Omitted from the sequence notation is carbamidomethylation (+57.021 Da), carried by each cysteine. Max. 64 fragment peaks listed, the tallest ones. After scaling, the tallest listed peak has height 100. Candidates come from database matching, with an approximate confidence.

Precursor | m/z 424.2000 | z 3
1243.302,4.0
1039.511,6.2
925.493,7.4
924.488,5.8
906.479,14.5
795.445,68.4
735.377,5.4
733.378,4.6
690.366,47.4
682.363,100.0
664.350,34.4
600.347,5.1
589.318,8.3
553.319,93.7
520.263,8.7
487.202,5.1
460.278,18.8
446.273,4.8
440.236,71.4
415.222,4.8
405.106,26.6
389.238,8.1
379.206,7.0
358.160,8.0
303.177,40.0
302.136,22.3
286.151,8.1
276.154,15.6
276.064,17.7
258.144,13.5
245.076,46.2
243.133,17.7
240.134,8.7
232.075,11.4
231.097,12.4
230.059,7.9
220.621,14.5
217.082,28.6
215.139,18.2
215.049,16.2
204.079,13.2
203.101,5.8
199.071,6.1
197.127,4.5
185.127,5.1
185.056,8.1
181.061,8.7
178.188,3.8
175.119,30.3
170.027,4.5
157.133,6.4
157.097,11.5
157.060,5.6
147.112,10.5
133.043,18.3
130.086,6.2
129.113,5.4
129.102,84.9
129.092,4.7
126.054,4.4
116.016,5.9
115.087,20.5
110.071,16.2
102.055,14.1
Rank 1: ACDELELHQR
Posterior probability: 99%
Modifications: only the fixed ones
Calculated monoisotopic mass: 1269.5772 Da
Error: +0.8 ppm
Explained intensity: 64%
Bonds covered: 8 of 9
Observed mass: 1269.578 Da
Stretches of unproven order: A1-C2
Peak labels:
1243.302,4.0 "?"
1039.511,6.2 "y8"
925.493,7.4 "?"
924.488,5.8 "y7"
906.479,14.5 "y7-H2O"
795.445,68.4 "y6"
735.377,5.4 "?"
733.378,4.6 "?"
690.366,47.4 "?"
682.363,100.0 "y5"
664.350,34.4 "y5-H2O"
600.347,5.1 "?"
589.318,8.3 "?"
553.319,93.7 "y4"
520.263,8.7 "y8^2+"
487.202,5.1 "internal-DELE"
460.278,18.8 "?"
446.273,4.8 "?"
440.236,71.4 "y3"
415.222,4.8 "?"
405.106,26.6 "internal-CDE"
389.238,8.1 "?"
379.206,7.0 "internal-LHQ"
358.160,8.0 "internal-DEL"
303.177,40.0 "y2"
302.136,22.3 "?"
286.151,8.1 "y2-NH3"
276.154,15.6 "?"
276.064,17.7 "internal-CD"
258.144,13.5 "?"
245.076,46.2 "internal-DE"
243.133,17.7 "internal-EL"
240.134,8.7 "?"
232.075,11.4 "b2"
231.097,12.4 "?"
230.059,7.9 "?"
220.621,14.5 "y3^2+"
217.082,28.6 "internal-DE-CO"
215.139,18.2 "internal-EL-CO"
215.049,16.2 "?"
204.079,13.2 "a2"
203.101,5.8 "?"
199.071,6.1 "?"
197.127,4.5 "?"
185.127,5.1 "?"
185.056,8.1 "?"
181.061,8.7 "?"
178.188,3.8 "?"
175.119,30.3 "y1"
170.027,4.5 "?"
157.133,6.4 "?"
157.097,11.5 "?"
157.060,5.6 "?"
147.112,10.5 "?"
133.043,18.3 "immonium C(cam)"
130.086,6.2 "?"
129.113,5.4 "immonium R"
129.102,84.9 "?"
129.092,4.7 "?"
126.054,4.4 "?"
116.016,5.9 "?"
115.087,20.5 "?"
110.071,16.2 "immonium H"
102.055,14.1 "immonium E"

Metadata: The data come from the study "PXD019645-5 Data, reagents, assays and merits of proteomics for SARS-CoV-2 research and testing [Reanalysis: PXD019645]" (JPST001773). Enzyme used for proteolysis: trypsin. Tandem mass spectra were obtained on Orbitrap Fusion Lumos.